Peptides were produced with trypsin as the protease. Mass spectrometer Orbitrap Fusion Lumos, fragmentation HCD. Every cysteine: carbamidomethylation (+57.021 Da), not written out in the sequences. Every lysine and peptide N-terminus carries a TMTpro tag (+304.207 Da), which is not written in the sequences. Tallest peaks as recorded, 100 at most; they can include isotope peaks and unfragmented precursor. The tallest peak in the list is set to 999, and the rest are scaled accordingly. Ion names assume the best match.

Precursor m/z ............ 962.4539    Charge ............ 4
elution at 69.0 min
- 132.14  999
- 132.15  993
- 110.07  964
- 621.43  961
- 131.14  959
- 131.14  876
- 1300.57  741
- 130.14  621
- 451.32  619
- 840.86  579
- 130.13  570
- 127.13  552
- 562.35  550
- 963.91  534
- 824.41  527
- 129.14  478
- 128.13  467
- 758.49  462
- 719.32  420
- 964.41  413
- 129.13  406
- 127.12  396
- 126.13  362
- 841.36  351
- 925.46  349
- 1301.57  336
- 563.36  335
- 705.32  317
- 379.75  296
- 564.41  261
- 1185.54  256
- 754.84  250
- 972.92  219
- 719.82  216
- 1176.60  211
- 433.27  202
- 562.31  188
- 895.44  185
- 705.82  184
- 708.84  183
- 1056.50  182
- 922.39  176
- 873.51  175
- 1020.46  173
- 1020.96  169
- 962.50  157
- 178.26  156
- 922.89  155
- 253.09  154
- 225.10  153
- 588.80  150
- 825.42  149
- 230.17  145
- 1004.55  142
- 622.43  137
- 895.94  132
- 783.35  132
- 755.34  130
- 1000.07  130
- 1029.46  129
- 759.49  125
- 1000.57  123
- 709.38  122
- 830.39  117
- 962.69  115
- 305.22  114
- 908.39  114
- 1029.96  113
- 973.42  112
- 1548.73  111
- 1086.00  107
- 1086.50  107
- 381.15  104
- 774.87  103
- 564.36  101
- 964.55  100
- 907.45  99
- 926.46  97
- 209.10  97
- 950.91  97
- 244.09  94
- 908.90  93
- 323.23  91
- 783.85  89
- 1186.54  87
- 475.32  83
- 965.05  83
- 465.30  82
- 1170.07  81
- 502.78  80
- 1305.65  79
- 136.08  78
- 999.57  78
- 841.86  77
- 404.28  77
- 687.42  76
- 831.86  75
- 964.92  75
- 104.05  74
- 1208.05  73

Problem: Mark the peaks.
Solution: y1 +K = 451.32; y2 +L = 564.41; y3 +G = 621.43; y4 +H = 758.49; y4^2 = 379.75; y5 +D = 873.51; y6 +M = 1004.55; y6^2 = 502.78; y8 +GD = 1176.60; y8^2 = 588.80; y9 +E = 1305.65; y11 +DQ = 1548.73; y11^2 = 774.87; y13^2 +LQ = 895.44; y18^2 = 1170.07; b1 +Q = 433.27; b2 +E = 562.31; b3 +F = 709.38; b4 +D = 824.41; b5 +T = 925.46; b6 +M = 1056.50; b7 +E = 1185.54; b8 +D = 1300.57; b9^2 +H = 719.32; b10^2 +A = 754.84; b11^2 +G = 783.35; b12^2 +D = 840.86; b13^2 +Y = 922.39; b14^2 +T = 972.92; b15^2 +L = 1029.46; b16^2 +L = 1086.00; y10-NH3^2 = 708.84; y12-NH3^2 = 830.39; b5-H2O = 907.45; b12-H2O^2 = 831.86; b15-H2O^2 = 1020.46; int HA = 209.10; int DH-CO = 225.10; int QD = 244.09; int DH = 253.09; int DHAG = 381.15; Imm-M = 104.05; Imm-H = 110.07; Imm-Y = 136.08; whole tag = 305.22; tag reporter = 126.13; tag reporter = 127.12; tag reporter = 127.13; tag reporter = 128.13; tag reporter = 129.13; tag reporter = 129.14; tag reporter = 130.13; tag reporter = 130.14; tag reporter = 131.14; tag reporter = 131.14; tag reporter = 132.14; tag reporter = 132.15; y3 iso1 = 622.43; b9^2 iso1 = 719.82; b10^2 iso1 = 755.34; y4 iso1 = 759.49; b11^2 iso1 = 783.85; b4 iso1 = 825.42; b12^2 iso1 = 841.36; b12^2 iso2 = 841.86; y13^2 iso1 = 895.94; b13^2 iso1 = 922.89; b5 iso1 = 926.46; b14^2 iso1 = 973.42; b15-H2O^2 iso1 = 1020.96; b15^2 iso1 = 1029.96; b16^2 iso1 = 1086.50; b7 iso1 = 1186.54; b8 iso1 = 1301.57

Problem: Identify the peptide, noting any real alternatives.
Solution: QEFDTMEDHAGDYTLLQDQEGDMDHGLK
How sure: confident, 99%